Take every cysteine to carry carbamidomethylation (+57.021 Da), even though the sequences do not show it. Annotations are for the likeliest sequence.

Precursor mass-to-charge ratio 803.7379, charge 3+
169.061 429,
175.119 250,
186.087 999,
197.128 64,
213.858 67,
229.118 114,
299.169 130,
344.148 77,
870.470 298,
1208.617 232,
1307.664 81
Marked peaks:
175.12 y1
870.47 y8
1208.62 y11
1307.66 y12
186.09 b2
299.17 b3
169.06 b2-NH3
229.12 internal-LD
344.15 internal-DID
Proposed peptide: GQLDIDITM[Oxidation]VVSNHPDLAEAVR - fairly high
Modified residues: oxidation on M9
Precursor mass error: -3.6 ppm
Cleavages seen: 6 of 21
From protein: Formyltetrahydrofolate deformylase (purU, A0ACD4B4R7)
Position in protein: 114-135
Order not shown by the fragments: G1-Q2, D4-V10, S12-H14, P15-V21

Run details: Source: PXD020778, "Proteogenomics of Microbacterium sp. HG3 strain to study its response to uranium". Source species: Microbacterium sp. Experimental condition: strain: HG3. enzyme=trypsin. Source instrument: Q Exactive HF.